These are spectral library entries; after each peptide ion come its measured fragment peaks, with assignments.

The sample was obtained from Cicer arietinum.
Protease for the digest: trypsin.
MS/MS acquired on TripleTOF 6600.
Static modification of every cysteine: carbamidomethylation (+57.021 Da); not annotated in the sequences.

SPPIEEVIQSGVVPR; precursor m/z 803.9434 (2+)
157.096[34] (a2)
167.116[8]
183.150[11]
185.092[23] (b2)
211.151[8]
255.102[4]
255.144[8] (y2-NH3)
262.115[8]
272.174[15] (y2)
282.144[15] (b3)
339.164[8]
354.216[8] (y3-NH3)
371.240[15] (y3)
395.227[15] (b4)
469.229[11] (int PIEE)
479.210[4]
479.256[4]
524.272[19] (b5)
527.330[11] (y5)
568.295[11] (int PIEEV)
614.358[28] (y6)
653.306[11] (b6)
653.361[4]
665.339[8]
742.419[38] (y7)
743.434[23]
752.382[15] (b7)
753.367[8]
760.430[19] (y14^2+)
847.468[8]
855.504[30] (y8)
866.467[8]
954.574[34] (y9)
961.452[8]
1038.525[4]
1038.579[4]
1083.615[49] (y10)
1151.638[3]
1170.619[3]
1176.633[3]
1212.649[38] (y11)
1212.750[4]
1213.676[19]
1249.721[3]
1278.619[3]
1283.500[3]
1325.753[19] (y12)
1360.750[3]
1388.641[3]
1422.793[100] (y13)
1450.812[3]
Reliability: very high, 99%

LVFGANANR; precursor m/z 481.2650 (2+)
110.070[1]
120.081[18] (Imm-F)
136.076[6]
143.115[1]
166.059[1]
175.120[6] (y1)
185.166[45] (a2)
186.164[2]
199.183[11]
205.098[2] (int FG)
213.160[21] (b2)
219.154[4]
227.181[9]
272.136[2] (y2-NH3)
276.135[2] (int FGA)
359.165[2]
360.200[3] (y3)
368.185[2]
373.150[3]
375.192[11] (y7^2+)
389.203[2]
461.208[2]
474.244[10] (y4)
545.277[11] (y5)
555.271[1]
558.232[2]
572.297[22]
573.288[2]
585.279[1] (y6-NH3)
602.301[52] (y6)
715.307[2]
731.339[1]
732.338[2] (y7-NH3)
735.360[14]
749.370[100] (y7)
762.429[1]
848.434[12] (y8)
Reliability: very high, 99%